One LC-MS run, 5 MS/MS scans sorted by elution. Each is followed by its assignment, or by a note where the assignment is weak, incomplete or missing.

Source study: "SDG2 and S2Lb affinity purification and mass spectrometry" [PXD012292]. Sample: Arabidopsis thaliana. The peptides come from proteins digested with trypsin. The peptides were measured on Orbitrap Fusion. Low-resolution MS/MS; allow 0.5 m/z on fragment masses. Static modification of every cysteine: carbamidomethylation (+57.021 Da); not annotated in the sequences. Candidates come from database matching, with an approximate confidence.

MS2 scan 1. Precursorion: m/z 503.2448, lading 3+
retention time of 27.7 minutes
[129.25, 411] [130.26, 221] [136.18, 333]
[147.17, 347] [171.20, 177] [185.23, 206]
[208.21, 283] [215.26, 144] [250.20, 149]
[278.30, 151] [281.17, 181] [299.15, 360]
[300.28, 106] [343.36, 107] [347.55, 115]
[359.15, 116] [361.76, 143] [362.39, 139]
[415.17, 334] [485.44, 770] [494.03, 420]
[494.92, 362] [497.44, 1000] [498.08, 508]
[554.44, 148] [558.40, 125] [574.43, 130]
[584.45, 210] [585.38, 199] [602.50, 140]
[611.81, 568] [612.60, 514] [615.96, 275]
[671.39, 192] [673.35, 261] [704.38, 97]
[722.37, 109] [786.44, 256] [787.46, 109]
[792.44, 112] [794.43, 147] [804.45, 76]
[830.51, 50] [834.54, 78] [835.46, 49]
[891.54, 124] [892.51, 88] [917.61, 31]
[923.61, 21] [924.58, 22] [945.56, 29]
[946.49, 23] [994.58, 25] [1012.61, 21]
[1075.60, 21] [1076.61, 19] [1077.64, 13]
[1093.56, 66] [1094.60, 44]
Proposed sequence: (+42.01)-DKDLAHIEEHMK
Assignment confidence: fair
Labelled peaks:
[129.25, 411](y1-H2O+) [130.26, 221](unassigned) [136.18, 333](unassigned)
[147.17, 347](y1+) [171.20, 177](unassigned) [185.23, 206](unassigned)
[208.21, 283](y3++) [215.26, 144](unassigned) [250.20, 149](unassigned)
[278.30, 151](y2+) [281.17, 181](unassigned) [299.15, 360](unassigned)
[300.28, 106](unassigned) [343.36, 107](unassigned) [347.55, 115](unassigned)
[359.15, 116](unassigned) [361.76, 143](b6++) [362.39, 139](unassigned)
[415.17, 334](y3+) [485.44, 770](unassigned) [494.03, 420](unassigned)
[494.92, 362](unassigned) [497.44, 1000](p-H2O+++) [498.08, 508](y8++)
[554.44, 148](y9++) [558.40, 125](unassigned) [574.43, 130](unassigned)
[584.45, 210](unassigned) [585.38, 199](unassigned) [602.50, 140](unassigned)
[611.81, 568](y10++) [612.60, 514](unassigned) [615.96, 275](b10++)
[671.39, 192](unassigned) [673.35, 261](y5+) [704.38, 97](b6-H2O+)
[722.37, 109](b6+) [786.44, 256](y6+) [787.46, 109](y6+ 13C)
[792.44, 112](unassigned) [794.43, 147](unassigned) [804.45, 76](unassigned)
[830.51, 50](unassigned) [834.54, 78](unassigned) [835.46, 49](unassigned)
[891.54, 124](unassigned) [892.51, 88](unassigned) [917.61, 31](unassigned)
[923.61, 21](y7+) [924.58, 22](unassigned) [945.56, 29](unassigned)
[946.49, 23](unassigned) [994.58, 25](y8+) [1012.61, 21](unassigned)
[1075.60, 21](b9-H2O+) [1076.61, 19](unassigned) [1077.64, 13](unassigned)
[1093.56, 66](b9+) [1094.60, 44](b9+ 13C)

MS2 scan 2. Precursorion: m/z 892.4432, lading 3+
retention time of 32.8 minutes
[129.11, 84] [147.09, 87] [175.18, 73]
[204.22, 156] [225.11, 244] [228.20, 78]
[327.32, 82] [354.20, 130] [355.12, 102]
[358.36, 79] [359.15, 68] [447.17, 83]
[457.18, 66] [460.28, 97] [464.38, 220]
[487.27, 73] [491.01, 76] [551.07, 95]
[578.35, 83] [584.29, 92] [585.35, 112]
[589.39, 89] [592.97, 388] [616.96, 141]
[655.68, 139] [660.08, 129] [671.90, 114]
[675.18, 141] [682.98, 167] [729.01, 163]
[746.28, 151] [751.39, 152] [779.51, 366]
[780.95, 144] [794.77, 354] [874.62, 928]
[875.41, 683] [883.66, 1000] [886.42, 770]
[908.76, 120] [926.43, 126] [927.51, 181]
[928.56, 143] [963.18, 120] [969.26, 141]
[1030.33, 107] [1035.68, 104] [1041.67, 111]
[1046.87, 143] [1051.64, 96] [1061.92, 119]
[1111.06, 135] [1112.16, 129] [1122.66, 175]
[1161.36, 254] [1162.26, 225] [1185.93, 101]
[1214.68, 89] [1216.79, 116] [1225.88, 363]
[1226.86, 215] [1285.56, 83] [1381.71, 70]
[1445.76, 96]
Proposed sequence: SHETQIQRPSPSLGDN(+0.98)PPTVSAEAR
Assignment confidence: tentative
Alternatives: SHETQ(+0.98)IQRPSPSLGDNPPTVSAEAR [speculative]; SHETQIQRPSPSLGDNPPTVSAEAR via the M+1 peak [speculative]; SHETQIQ(+0.98)RPSPSLGDNPPTVSAEAR [speculative]
The 1 Da shift has two readings: isotope or deamidation.
Labelled peaks (best match):
[129.11, 84](unassigned) [147.09, 87](unassigned) [175.18, 73](y1+)
[204.22, 156](unassigned) [225.11, 244](b2+) [228.20, 78](unassigned)
[327.32, 82](unassigned) [354.20, 130](b3+) [355.12, 102](unassigned)
[358.36, 79](unassigned) [359.15, 68](unassigned) [447.17, 83](unassigned)
[457.18, 66](unassigned) [460.28, 97](unassigned) [464.38, 220](y9++)
[487.27, 73](unassigned) [491.01, 76](b8++) [551.07, 95](unassigned)
[578.35, 83](unassigned) [584.29, 92](unassigned) [585.35, 112](unassigned)
[589.39, 89](unassigned) [592.97, 388](unassigned) [616.96, 141](unassigned)
[655.68, 139](unassigned) [660.08, 129](unassigned) [671.90, 114](unassigned)
[675.18, 141](b12++) [682.98, 167](unassigned) [729.01, 163](unassigned)
[746.28, 151](unassigned) [751.39, 152](unassigned) [779.51, 366](unassigned)
[780.95, 144](unassigned) [794.77, 354](unassigned) [874.62, 928](b16++)
[875.41, 683](unassigned) [883.66, 1000](unassigned) [886.42, 770](p-H2O+++)
[908.76, 120](unassigned) [926.43, 126](y18++) [927.51, 181](y9+)
[928.56, 143](unassigned) [963.18, 120](b18-H2O++) [969.26, 141](unassigned)
[1030.33, 107](unassigned) [1035.68, 104](unassigned) [1041.67, 111](unassigned)
[1046.87, 143](y20++) [1051.64, 96](unassigned) [1061.92, 119](unassigned)
[1111.06, 135](y21++) [1112.16, 129](unassigned) [1122.66, 175](unassigned)
[1161.36, 254](unassigned) [1162.26, 225](unassigned) [1185.93, 101](unassigned)
[1214.68, 89](y12+) [1216.79, 116](unassigned) [1225.88, 363](y23++)
[1226.86, 215](unassigned) [1285.56, 83](unassigned) [1381.71, 70](unassigned)
[1445.76, 96](unassigned)

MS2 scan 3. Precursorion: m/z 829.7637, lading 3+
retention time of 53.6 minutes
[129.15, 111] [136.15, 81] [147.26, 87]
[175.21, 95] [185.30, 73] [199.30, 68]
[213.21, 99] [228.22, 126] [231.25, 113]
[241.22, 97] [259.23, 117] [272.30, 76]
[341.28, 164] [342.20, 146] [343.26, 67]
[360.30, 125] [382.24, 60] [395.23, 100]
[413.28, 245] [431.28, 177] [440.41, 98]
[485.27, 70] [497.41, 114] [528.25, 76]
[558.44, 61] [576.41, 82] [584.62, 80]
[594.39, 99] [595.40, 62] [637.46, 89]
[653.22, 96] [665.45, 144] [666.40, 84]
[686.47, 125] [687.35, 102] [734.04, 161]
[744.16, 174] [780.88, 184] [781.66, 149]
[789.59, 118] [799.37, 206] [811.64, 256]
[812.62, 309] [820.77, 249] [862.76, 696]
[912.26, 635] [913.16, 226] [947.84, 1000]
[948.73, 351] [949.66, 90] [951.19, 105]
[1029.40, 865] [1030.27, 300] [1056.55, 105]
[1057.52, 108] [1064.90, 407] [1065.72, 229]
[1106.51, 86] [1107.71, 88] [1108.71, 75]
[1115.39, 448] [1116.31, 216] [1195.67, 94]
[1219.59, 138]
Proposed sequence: (+42.01)-SETAYAVYQQHLSNRPVNVLR
Assignment confidence: good
Formula: C109H171N33O34; Monoisotopic mass: 2486.2666 Da; Matched intensity: 46%; Backbone bonds with an ion: 9 of 20; Order not fixed by the main ion series: S1-E2, Y8-Q10, L12-L20
Labelled peaks:
[129.15, 111](unassigned) [136.15, 81](immonium Y) [147.26, 87](unassigned)
[175.21, 95](y1+) [185.30, 73](unassigned) [199.30, 68](unassigned)
[213.21, 99](unassigned) [228.22, 126](unassigned) [231.25, 113](a2+)
[241.22, 97](unassigned) [259.23, 117](b2+) [272.30, 76](unassigned)
[341.28, 164](unassigned) [342.20, 146](unassigned) [343.26, 67](unassigned)
[360.30, 125](b3+) [382.24, 60](unassigned) [395.23, 100](unassigned)
[413.28, 245](unassigned) [431.28, 177](b4+) [440.41, 98](unassigned)
[485.27, 70](unassigned) [497.41, 114](unassigned) [528.25, 76](unassigned)
[558.44, 61](unassigned) [576.41, 82](unassigned) [584.62, 80](y10++)
[594.39, 99](b5+) [595.40, 62](unassigned) [637.46, 89](unassigned)
[653.22, 96](y11++) [665.45, 144](b6+) [666.40, 84](unassigned)
[686.47, 125](unassigned) [687.35, 102](unassigned) [734.04, 161](unassigned)
[744.16, 174](unassigned) [780.88, 184](y13++ or y20-H2O+++) [781.66, 149](unassigned)
[789.59, 118](unassigned) [799.37, 206](unassigned) [811.64, 256](unassigned)
[812.62, 309](unassigned) [820.77, 249](unassigned) [862.76, 696](y14++)
[912.26, 635](y15++) [913.16, 226](unassigned) [947.84, 1000](y16++)
[948.73, 351](unassigned) [949.66, 90](unassigned) [951.19, 105](unassigned)
[1029.40, 865](y17++) [1030.27, 300](unassigned) [1056.55, 105](unassigned)
[1057.52, 108](unassigned) [1064.90, 407](y18++) [1065.72, 229](unassigned)
[1106.51, 86](unassigned) [1107.71, 88](unassigned) [1108.71, 75](unassigned)
[1115.39, 448](y19++) [1116.31, 216](unassigned) [1195.67, 94](unassigned)
[1219.59, 138](unassigned)

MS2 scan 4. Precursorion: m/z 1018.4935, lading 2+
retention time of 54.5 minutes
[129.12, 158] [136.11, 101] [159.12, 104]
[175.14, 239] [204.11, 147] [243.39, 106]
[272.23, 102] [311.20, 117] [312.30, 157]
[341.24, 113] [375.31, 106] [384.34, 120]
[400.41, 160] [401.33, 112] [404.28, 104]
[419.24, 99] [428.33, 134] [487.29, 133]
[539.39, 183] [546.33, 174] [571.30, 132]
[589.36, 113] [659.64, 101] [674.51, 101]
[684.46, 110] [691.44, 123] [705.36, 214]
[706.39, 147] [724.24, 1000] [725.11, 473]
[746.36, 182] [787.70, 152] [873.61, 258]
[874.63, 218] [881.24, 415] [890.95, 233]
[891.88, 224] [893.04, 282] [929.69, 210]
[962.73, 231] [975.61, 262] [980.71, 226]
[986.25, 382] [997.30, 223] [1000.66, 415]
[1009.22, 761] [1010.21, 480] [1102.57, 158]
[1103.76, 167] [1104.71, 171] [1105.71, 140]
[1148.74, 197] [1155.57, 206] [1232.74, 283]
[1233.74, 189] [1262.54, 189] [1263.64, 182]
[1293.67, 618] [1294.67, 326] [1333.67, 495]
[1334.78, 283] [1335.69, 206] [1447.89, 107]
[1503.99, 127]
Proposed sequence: SSDELGLTQETQSLSFHR via the M+1 peak
Assignment confidence: firm
Formula: C85H135N25O33; Monoisotopic mass: 2033.9654 Da; Matched intensity: 38%; Backbone bonds with an ion: 12 of 17; Order not fixed by the main ion series: S1-D3, T11-Q12, S15-F16, H17-R18
Labelled peaks:
[129.12, 158](unassigned) [136.11, 101](unassigned) [159.12, 104](unassigned)
[175.14, 239](b2+ or y1+) [204.11, 147](unassigned) [243.39, 106](unassigned)
[272.23, 102](b3-H2O+) [311.20, 117](unassigned) [312.30, 157](y2+)
[341.24, 113](unassigned) [375.31, 106](unassigned) [384.34, 120](unassigned)
[400.41, 160](unassigned) [401.33, 112](unassigned) [404.28, 104](unassigned)
[419.24, 99](b4+) [428.33, 134](unassigned) [487.29, 133](unassigned)
[539.39, 183](unassigned) [546.33, 174](y4+) [571.30, 132](b6-H2O+)
[589.36, 113](b6+) [659.64, 101](y5+) [674.51, 101](a7+)
[684.46, 110](b7-H2O+) [691.44, 123](unassigned) [705.36, 214](unassigned)
[706.39, 147](unassigned) [724.24, 1000](y12++) [725.11, 473](unassigned)
[746.36, 182](y6+) [787.70, 152](unassigned) [873.61, 258](y15++)
[874.63, 218](unassigned) [881.24, 415](unassigned) [890.95, 233](unassigned)
[891.88, 224](unassigned) [893.04, 282](unassigned) [929.69, 210](unassigned)
[962.73, 231](unassigned) [975.61, 262](y8+) [980.71, 226](unassigned)
[986.25, 382](unassigned) [997.30, 223](unassigned) [1000.66, 415](unassigned)
[1009.22, 761](p-H2O++) [1010.21, 480](unassigned) [1102.57, 158](unassigned)
[1103.76, 167](unassigned) [1104.71, 171](y9+) [1105.71, 140](y9+ 13C)
[1148.74, 197](unassigned) [1155.57, 206](unassigned) [1232.74, 283](y10+)
[1233.74, 189](y10+ 13C) [1262.54, 189](unassigned) [1263.64, 182](unassigned)
[1293.67, 618](unassigned) [1294.67, 326](unassigned) [1333.67, 495](y11+)
[1334.78, 283](y11+ 13C) [1335.69, 206](unassigned) [1447.89, 107](unassigned)
[1503.99, 127](y13+)

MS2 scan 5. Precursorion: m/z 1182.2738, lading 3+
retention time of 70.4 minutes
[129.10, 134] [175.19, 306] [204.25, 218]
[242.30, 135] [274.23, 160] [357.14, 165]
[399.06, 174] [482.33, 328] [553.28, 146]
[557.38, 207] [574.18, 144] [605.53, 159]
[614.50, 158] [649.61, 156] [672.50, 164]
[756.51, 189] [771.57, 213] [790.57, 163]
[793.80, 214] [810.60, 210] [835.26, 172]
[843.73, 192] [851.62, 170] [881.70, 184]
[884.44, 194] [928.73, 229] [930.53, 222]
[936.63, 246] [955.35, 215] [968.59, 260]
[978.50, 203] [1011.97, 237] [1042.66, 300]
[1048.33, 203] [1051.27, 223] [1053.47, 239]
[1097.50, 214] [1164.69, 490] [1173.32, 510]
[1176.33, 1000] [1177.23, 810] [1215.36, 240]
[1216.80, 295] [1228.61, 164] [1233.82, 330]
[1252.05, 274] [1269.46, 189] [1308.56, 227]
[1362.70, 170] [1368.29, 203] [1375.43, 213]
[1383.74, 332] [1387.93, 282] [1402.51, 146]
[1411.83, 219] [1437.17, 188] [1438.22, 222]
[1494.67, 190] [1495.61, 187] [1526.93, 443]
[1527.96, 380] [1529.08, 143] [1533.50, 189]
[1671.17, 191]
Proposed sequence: LKDTVDVSALKPCVLTLTEEDYNEGTAVAHVR via the M+1 peak
Assignment confidence: good
Formula: C153H251N41O53S; Monoisotopic mass: 3542.7927 Da; Matched intensity: 39%; Backbone bonds with an ion: 15 of 31; Order not fixed by the main ion series: L1-K2, T4-V5, S8-A9, K11-V14, L15-T18, E19-D21, N23-E24, G25-V28, A29-H30
Labelled peaks:
[129.10, 134](unassigned) [175.19, 306](y1+) [204.25, 218](unassigned)
[242.30, 135](b2+) [274.23, 160](y2+) [357.14, 165](b3+)
[399.06, 174](unassigned) [482.33, 328](y4+) [553.28, 146](unassigned)
[557.38, 207](b5+) [574.18, 144](unassigned) [605.53, 159](unassigned)
[614.50, 158](unassigned) [649.61, 156](unassigned) [672.50, 164](b6+)
[756.51, 189](unassigned) [771.57, 213](b7+) [790.57, 163](unassigned)
[793.80, 214](unassigned) [810.60, 210](y8+) [835.26, 172](unassigned)
[843.73, 192](unassigned) [851.62, 170](unassigned) [881.70, 184](unassigned)
[884.44, 194](unassigned) [928.73, 229](unassigned) [930.53, 222](unassigned)
[936.63, 246](unassigned) [955.35, 215](unassigned) [968.59, 260](unassigned)
[978.50, 203](b18++) [1011.97, 237](unassigned) [1042.66, 300](b10+ or b19++)
[1048.33, 203](unassigned) [1051.27, 223](unassigned) [1053.47, 239](y10+)
[1097.50, 214](unassigned) [1164.69, 490](b21++) [1173.32, 510](unassigned)
[1176.33, 1000](p-H2O+++) [1177.23, 810](unassigned) [1215.36, 240](unassigned)
[1216.80, 295](y11+) [1228.61, 164](unassigned) [1233.82, 330](unassigned)
[1252.05, 274](y22++) [1269.46, 189](unassigned) [1308.56, 227](y23++)
[1362.70, 170](unassigned) [1368.29, 203](unassigned) [1375.43, 213](unassigned)
[1383.74, 332](unassigned) [1387.93, 282](unassigned) [1402.51, 146](unassigned)
[1411.83, 219](unassigned) [1437.17, 188](y26++) [1438.22, 222](unassigned)
[1494.67, 190](y27++) [1495.61, 187](unassigned) [1526.93, 443](b14+)
[1527.96, 380](b14+ 13C) [1529.08, 143](unassigned) [1533.50, 189](unassigned)
[1671.17, 191](unassigned)